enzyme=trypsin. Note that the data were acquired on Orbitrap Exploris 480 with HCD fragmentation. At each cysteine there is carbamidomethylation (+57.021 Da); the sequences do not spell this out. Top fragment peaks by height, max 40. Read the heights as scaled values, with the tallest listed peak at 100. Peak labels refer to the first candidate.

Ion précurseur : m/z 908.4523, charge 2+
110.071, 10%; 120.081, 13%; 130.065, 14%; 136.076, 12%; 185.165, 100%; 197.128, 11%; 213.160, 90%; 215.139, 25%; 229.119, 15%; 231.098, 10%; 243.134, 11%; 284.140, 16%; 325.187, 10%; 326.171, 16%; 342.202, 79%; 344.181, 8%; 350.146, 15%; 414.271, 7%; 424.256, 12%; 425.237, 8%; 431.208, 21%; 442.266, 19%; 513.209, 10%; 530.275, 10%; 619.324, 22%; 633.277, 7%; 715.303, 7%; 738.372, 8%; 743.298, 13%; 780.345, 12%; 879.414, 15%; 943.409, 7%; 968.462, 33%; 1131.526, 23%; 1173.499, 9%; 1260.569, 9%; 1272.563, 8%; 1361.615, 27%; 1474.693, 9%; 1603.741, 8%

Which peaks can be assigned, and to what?
y5 = 619.32; y8 +PDH = 968.46; y9 +Y = 1131.53; y10 +E = 1260.57; y11 +T = 1361.62; y12 +I = 1474.69; y13 +E = 1603.74; b2 +LV = 213.16; b3 +E = 342.20; a2 = 185.17; internal-IT-H2O = 197.13; internal-IT = 215.14; internal-VE = 229.12; internal-TE = 231.10; internal-EI = 243.13; internal-PW = 284.14; internal-EIT-H2O = 326.17; internal-EIT = 344.18; internal-PDH = 350.15; internal-PWF = 431.21; internal-YPDH = 513.21; internal-PWFV = 530.28; internal-PDHPW = 633.28; internal-PDHPWF = 780.35; imm(H) = 110.07; imm(F) = 120.08; imm(Y) = 136.08

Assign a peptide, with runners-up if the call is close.
LVEITEYPDHPWFVA
Assignment confidence: confident

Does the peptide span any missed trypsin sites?
No.

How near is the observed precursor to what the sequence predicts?
That is an error of +1.2 ppm, since the calculated m/z is 908.4512.

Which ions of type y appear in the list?
y5, y8, y9, y10, y11, y12 and y13.